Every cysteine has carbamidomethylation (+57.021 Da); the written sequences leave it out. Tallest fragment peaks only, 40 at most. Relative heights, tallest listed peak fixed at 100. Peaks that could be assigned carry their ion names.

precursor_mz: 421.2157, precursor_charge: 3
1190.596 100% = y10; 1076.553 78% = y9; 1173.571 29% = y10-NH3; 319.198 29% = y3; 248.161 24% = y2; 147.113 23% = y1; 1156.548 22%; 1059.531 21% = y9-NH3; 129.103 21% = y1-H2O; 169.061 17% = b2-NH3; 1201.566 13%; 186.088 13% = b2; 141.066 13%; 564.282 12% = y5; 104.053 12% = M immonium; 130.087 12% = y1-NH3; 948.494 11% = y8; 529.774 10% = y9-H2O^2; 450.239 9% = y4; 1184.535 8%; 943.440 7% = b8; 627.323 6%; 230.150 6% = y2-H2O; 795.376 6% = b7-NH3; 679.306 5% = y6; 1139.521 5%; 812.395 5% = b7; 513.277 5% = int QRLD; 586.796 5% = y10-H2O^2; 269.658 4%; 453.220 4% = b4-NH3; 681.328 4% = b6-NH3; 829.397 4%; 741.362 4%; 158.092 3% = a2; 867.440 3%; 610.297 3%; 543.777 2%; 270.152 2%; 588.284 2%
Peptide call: ANQRLDNMATK
Assignment confidence: 99%
Formula: C50H88N18O18S
Monoisotopic mass: 1260.6245 Da
Intensity explained: 84%
Bonds covered: 9 of 10
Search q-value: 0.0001
Protein's organism: Escherichia coli
Measured neutral mass: 1260.625 Da
Residues whose order the peaks leave open: R4-L5

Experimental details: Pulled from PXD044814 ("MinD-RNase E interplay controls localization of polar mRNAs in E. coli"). The sample originates from Escherichia coli. Recorded for this sample: strain: chi1488 (minicell-producing); material: minicells (cell poles); extract: anti-GFP pull-down of MS2-GFP-bound RNA, on-bead tryptic digest. The protease used was trypsin. Which instrument? Q Exactive Plus. Processing: isotope clusters collapsed and converted to charge 1; other peaks left as measured.